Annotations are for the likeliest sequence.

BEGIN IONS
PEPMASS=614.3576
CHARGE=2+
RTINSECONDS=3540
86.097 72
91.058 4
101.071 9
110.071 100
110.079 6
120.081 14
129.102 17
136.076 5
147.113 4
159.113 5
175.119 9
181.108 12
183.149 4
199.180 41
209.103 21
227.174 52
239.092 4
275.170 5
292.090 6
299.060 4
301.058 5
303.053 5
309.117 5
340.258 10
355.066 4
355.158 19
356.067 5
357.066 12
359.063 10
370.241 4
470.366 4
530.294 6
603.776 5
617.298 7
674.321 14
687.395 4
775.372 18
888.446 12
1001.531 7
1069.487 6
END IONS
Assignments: y1+ +K (147.113), y3+ +AG (275.170), y6+ +PNM (617.298), y7+ +G (674.321), y8+ +T (775.372), y9+ +L (888.446), y10+ +I (1001.531), b2+ +LL (227.174), b3+ +I (340.258), y1-H2O+ (129.102), a2+ (199.180), imm. L/I (86.097)
Proposed peptides:
* LLILTGPNMAGK [99%]
Chemical formula: C55H98N14O15S
Share of listed intensity explained: 47%
Bonds covered: 7 of 11
Source protein: DNA mismatch repair protein MutS (mutS, A0A0K2GIR2)
Residues: 629-640
Taxon: Nitrospira moscoviensis
Precursor neutral mass: 1226.701 Da
Residues whose order the peaks leave open: P7-M9, A10-G11

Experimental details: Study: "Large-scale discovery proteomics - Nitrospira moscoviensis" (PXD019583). Sample species: Nitrospira moscoviensis. Experimental condition: run type: fraction series; strain: M-1; genome: NZ_CP011801.1; material: cells; medium: NOB mineral salts medium with nitrite; setting: membrane bioreactor, steady state; extract: soluble protein fraction, high pH reversed-phase fractionated; fraction: high pH fraction 8. Digestion protease: trypsin. Tandem mass spectra were obtained on Q Exactive.